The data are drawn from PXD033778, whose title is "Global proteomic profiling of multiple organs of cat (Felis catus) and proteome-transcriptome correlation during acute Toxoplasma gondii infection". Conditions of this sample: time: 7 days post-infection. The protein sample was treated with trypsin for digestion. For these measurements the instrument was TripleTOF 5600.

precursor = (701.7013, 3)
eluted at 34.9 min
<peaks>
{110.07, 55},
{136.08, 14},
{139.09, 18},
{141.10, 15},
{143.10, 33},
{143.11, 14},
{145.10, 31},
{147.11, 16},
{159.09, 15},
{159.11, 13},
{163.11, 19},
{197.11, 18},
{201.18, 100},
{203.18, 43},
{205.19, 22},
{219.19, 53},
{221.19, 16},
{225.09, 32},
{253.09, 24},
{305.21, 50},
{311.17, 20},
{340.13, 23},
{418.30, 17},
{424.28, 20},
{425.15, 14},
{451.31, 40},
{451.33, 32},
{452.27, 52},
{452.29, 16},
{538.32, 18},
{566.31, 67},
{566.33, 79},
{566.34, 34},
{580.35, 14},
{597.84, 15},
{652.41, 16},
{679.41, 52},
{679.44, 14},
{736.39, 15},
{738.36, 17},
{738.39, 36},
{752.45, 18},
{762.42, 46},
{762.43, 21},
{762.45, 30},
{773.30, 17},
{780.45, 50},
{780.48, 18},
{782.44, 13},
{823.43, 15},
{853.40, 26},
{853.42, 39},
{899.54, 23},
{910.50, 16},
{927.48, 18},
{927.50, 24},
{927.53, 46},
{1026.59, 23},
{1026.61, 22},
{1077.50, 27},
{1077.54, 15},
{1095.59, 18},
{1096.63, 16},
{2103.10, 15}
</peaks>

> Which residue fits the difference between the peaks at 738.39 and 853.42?
Taking the difference yields 115.03, in agreement with aspartate (D), residue mass 115.03.

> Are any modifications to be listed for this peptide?
Yes. Mods: an iTRAQ 8-plex tag on the N-terminus and an iTRAQ 8-plex tag on K13.

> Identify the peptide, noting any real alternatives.
(+304.21)-FNLTFVSHDGDDK(+304.21) (high, 99%)

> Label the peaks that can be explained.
[(451.31, "y1+"), (566.34, "y2+"), (738.39, "y4+"), (853.42, "y5+"), (1077.50, "y7+"), (566.33, "b2+"), (679.41, "b3+"), (780.45, "b4+"), (927.53, "b5+"), (1026.59, "b6+"), (762.45, "b4-H2O+"), (910.50, "b5-NH3+"), (424.28, "a1+"), (538.32, "a2+"), (2103.10, "precursor+"), (110.07, "Imm-H"), (305.21, "intact tag")]